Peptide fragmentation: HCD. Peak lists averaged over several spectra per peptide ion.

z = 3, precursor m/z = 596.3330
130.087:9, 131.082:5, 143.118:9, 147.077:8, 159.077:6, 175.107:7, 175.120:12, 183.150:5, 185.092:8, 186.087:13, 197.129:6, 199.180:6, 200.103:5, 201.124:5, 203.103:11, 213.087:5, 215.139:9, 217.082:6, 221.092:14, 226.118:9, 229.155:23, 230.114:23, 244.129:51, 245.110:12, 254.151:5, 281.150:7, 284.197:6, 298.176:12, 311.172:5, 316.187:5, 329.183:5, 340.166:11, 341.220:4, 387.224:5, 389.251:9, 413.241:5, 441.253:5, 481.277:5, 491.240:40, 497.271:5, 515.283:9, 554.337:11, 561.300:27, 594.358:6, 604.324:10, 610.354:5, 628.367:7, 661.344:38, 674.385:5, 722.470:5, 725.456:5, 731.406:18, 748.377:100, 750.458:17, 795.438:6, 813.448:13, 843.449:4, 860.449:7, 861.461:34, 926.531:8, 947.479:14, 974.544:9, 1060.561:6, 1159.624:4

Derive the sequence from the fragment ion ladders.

A neutral mass of 1785.977 Da follows from the precursor at m/z 596.3330 with charge 3+.

y series read C-terminus first; origin at water plus a proton (19.018):
y1 175.120: +156.102 = R
y? 491.240: +316.120 = a gap of unknown composition
y? 604.324: +113.084 = L/I
y? 661.344: +57.020 = G
y? 748.377: +87.033 = S
y? 861.461: +113.084 = L/I
y? 974.544: +113.083 = L/I
y? 1159.624: +185.080 = a gap, perhaps A + N, or G + Q
From the last y ion up to MH+: 627.36 = a gap of unknown composition

b series from the N-terminal end, starting value H+ (1.007):
b2 203.103: +202.096 = a gap, perhaps A + M, or C + V, or T + T
b3 316.187: +113.084 = L/I
b4 387.224: +71.037 = A
b5 515.283: +128.059 = Q
b6 628.367: +113.084 = L/I
b8 813.448: +185.081 = a gap, perhaps A + N, or G + Q
b9 926.531: +113.083 = L/I

Combined: <gap 202.096>LAQL<gap 185.081>LLSGL<gap 316.120>R. These steps give only the mass of each gap. I and L are not distinguished.

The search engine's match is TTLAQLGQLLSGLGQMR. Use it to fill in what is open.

202.096: TT, 202.095 by calculation
185.081: GQ, 185.080 by calculation
316.120: GQM, 316.121 by calculation
Calculated mass 1785.977 Da; observed 1785.977 Da.

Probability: 99%
Peak annotations:
175.107 → a2
175.120 → y1
185.092 → b2-H2O
186.087 → GQ internal
197.129 → TL-H2O internal
200.103 → AQ internal
201.124 → LS internal
203.103 → b2
215.139 → TL internal
298.176 → b3-H2O
316.187 → b3
387.224 → b4
491.240 → y4
497.271 → b5-H2O
515.283 → b5
604.324 → y5
610.354 → b6-H2O
628.367 → b6
661.344 → y6
748.377 → y7
795.438 → b8-H2O
813.448 → b8
861.461 → y8
926.531 → b9
974.544 → y9
1159.624 → y11